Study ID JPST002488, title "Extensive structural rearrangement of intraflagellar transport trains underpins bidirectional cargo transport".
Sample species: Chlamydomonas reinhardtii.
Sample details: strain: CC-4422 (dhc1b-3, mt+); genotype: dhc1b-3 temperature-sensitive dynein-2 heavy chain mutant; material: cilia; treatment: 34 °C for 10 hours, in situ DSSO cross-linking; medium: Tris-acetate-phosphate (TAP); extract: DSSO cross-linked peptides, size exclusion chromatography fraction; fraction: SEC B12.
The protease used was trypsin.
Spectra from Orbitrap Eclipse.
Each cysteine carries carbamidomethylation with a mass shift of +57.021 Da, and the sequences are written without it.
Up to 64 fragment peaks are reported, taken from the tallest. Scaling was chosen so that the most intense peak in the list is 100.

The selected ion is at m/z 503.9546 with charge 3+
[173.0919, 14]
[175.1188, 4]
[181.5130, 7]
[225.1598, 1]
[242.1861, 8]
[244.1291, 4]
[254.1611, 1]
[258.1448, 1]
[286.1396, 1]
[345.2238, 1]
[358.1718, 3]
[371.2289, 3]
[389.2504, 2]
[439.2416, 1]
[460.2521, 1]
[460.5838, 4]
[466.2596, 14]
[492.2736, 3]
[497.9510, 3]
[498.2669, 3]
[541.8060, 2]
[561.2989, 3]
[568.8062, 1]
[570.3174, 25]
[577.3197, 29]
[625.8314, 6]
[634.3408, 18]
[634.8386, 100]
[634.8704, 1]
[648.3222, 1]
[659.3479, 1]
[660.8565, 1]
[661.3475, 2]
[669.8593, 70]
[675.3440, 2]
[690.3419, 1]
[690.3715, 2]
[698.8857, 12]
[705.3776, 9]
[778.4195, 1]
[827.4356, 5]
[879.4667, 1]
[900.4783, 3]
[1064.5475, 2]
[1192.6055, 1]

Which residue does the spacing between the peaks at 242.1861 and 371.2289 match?
Here the gap is 129.0428, a match for glutamate (E) with its residue mass of 129.0426.

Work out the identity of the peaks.
175.1188 is y1 +R | 345.2238 is y3 +AV | 659.3479 is y6 +GQE | 827.4356 is y8 +PA | 492.2736 is y9++ +R | 541.8060 is y10++ +V | 570.3174 is y11++ +G | 634.8386 is y12++ +E | 698.8857 is y13++ +K | 466.2596 is y13+++ | 242.1861 is b2 +LK | 371.2289 is b3 +E | 625.8314 is y12-H2O++ | 690.3715 is y13-NH3++ | 225.1598 is b2-NH3 | 497.9510 is parent-H2O+++ | 254.1611 is int. RP | 258.1448 is int. KE | 286.1396 is int. EGV

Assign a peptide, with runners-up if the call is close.
LKEGVRPAGQEAVR
Chance of being right: 99%